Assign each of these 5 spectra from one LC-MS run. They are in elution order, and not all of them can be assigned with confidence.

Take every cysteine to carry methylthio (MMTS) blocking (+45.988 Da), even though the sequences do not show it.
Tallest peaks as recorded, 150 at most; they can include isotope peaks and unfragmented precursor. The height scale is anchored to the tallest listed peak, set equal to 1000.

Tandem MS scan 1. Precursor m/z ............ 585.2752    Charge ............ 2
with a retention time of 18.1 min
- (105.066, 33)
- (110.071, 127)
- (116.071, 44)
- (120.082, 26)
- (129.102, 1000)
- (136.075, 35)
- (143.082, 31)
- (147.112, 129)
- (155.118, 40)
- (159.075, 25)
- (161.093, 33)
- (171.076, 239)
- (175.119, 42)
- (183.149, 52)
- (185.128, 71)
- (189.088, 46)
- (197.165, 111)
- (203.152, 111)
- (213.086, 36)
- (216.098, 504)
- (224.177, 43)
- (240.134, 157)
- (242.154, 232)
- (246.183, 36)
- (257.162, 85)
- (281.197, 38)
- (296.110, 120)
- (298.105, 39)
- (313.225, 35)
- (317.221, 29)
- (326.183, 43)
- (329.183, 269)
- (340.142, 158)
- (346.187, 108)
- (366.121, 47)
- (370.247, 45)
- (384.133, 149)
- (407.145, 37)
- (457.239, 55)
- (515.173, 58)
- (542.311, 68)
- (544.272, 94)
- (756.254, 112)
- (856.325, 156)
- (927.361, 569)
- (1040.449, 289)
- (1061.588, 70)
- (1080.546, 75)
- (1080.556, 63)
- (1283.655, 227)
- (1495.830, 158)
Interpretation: KLAVDSEECK as its M+2 isotope
Reliability: 80%
Annotated peaks: y1-H2O at 129.10 | y1 at 147.11 | b2-H2O at 224.18 | y2 at 296.11 | b3 at 313.23 | y3-H2O at 407.15 | y6 at 756.25

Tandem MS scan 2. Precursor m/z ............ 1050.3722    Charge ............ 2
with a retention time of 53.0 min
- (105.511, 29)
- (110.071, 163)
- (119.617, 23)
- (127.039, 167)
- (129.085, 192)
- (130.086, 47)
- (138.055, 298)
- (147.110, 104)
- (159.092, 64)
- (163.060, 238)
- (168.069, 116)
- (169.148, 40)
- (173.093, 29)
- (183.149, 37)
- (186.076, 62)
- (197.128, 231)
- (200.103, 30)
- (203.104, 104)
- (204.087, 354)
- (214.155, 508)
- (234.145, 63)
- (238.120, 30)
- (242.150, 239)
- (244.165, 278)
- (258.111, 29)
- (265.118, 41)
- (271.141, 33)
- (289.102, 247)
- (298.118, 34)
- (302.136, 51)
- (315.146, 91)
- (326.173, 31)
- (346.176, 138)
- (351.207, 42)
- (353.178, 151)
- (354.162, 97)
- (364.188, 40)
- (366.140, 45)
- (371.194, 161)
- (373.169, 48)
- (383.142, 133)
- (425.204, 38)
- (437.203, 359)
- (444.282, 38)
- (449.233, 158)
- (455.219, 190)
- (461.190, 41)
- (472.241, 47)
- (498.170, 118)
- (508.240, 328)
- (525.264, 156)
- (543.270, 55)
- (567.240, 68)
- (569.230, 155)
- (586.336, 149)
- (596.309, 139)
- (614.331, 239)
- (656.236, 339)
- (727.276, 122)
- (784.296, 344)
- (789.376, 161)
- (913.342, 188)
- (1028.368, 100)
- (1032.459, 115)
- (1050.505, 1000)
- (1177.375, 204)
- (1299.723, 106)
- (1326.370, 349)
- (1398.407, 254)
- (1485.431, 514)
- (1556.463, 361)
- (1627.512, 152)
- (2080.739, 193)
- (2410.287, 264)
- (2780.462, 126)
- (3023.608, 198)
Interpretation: QIETAASACCDEGASADCSK as its M+2 isotope
Reliability: 99%
Annotated peaks: y1-NH3 at 130.09 | a2 at 214.16 | y2 at 234.15 | b2 at 242.15 | EGA internal at 258.11 | ETA internal at 302.14 | b3-H2O at 353.18 | b3-NH3 at 354.16 | b3 at 371.19 | ETAA internal at 373.17 | y3 at 383.14 | b4-NH3 at 455.22 | b4 at 472.24 | y4 at 498.17 | b5-H2O at 525.26 | b6-H2O at 596.31 | y6 at 656.24 | y7 at 727.28 | y8 at 784.30 | y9 at 913.34 | y10 at 1028.37 | y11 at 1177.38 | y12 at 1326.37

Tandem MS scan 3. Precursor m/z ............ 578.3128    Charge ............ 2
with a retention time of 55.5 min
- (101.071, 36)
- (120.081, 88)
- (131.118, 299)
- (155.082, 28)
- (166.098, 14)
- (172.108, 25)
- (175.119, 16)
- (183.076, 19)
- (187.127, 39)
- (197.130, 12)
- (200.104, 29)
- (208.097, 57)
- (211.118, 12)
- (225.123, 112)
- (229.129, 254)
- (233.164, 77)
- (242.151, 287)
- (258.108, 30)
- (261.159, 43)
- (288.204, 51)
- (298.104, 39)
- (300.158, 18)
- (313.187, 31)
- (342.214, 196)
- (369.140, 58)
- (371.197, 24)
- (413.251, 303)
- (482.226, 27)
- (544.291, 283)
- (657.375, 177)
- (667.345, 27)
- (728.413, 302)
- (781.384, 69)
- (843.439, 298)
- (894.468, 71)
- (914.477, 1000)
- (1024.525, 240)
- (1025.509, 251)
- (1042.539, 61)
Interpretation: LFINTYDLR as its M+1 isotope
Reliability: 85%
Annotated peaks: immonium F at 120.08 | y1 at 175.12 | a2 at 233.16 | b2 at 261.16 | y2 at 288.20 | y5 at 667.35 | y6 at 781.38 | y7 at 894.47

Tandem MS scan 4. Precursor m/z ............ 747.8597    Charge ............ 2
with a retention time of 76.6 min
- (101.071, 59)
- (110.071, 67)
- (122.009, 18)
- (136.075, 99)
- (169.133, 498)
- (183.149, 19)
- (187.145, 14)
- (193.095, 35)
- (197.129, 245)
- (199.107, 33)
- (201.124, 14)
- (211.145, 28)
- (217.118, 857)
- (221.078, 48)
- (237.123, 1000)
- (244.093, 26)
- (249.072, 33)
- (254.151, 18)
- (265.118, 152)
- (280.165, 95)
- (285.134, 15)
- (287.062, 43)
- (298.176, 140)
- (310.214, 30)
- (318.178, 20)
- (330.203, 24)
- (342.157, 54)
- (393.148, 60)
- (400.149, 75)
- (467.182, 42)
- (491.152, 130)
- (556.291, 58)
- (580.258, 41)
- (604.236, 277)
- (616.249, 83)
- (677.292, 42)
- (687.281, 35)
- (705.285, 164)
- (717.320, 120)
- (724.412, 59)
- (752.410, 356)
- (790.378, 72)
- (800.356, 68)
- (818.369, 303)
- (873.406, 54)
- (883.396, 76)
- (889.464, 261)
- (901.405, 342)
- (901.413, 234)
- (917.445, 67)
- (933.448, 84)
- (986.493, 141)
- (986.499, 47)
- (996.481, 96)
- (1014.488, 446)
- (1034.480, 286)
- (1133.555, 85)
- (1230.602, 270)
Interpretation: TYPVTIGFHCLPT
Reliability: 99%
Annotated peaks: immonium H at 110.07 | immonium Y at 136.08 | y2-H2O at 199.11 | y2 at 217.12 | a2 at 237.12 | b2 at 265.12 | PVT-H2O internal at 280.17 | PVT internal at 298.18 | y3 at 330.20 | GFH internal at 342.16 | HCL internal at 400.15 | GFHC internal at 491.15 | y9 at 1034.48 | y10 at 1133.56 | y11 at 1230.60

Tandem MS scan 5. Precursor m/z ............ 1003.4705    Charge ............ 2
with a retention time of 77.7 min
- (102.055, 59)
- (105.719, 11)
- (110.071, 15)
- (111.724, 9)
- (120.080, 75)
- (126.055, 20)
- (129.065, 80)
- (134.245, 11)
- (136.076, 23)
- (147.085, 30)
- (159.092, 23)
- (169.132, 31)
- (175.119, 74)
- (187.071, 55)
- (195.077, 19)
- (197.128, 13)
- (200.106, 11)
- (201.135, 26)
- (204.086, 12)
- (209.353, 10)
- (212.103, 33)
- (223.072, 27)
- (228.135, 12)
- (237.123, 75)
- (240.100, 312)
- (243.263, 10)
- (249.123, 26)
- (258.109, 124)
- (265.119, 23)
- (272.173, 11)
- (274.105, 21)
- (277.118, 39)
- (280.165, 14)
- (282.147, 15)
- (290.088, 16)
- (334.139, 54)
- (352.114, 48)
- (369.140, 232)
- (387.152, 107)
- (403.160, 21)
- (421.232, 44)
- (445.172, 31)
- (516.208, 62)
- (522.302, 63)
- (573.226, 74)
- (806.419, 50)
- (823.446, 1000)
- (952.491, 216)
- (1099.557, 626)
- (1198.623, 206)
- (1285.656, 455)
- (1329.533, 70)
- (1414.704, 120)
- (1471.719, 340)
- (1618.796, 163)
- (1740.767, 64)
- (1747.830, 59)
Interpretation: EQEFGESVFEPGFTFVR as its M+1 isotope
Reliability: 99%
Annotated peaks: a1 at 102.06 | immonium F at 120.08 | y1 at 175.12 | GE internal at 187.07 | b2-H2O at 240.10 | FT internal at 249.12 | b2 at 258.11 | GES internal at 274.11 | EF internal at 277.12 | EFG internal at 334.14 | b3-H2O at 369.14 | b3 at 387.15 | b4-H2O at 516.21 | y4 at 522.30 | b5-H2O at 573.23 | y7-NH3 at 806.42 | y7 at 823.45 | y8 at 952.49 | y9 at 1099.56 | y10 at 1198.62 | y11 at 1285.66 | y12 at 1414.70 | y13 at 1471.72 | y14 at 1618.80 | y15 at 1747.83

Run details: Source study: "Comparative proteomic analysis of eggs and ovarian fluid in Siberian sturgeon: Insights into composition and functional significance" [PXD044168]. The sample comes from Acipenser baerii. The digest was prepared with trypsin. Acquired on Orbitrap Exploris 480.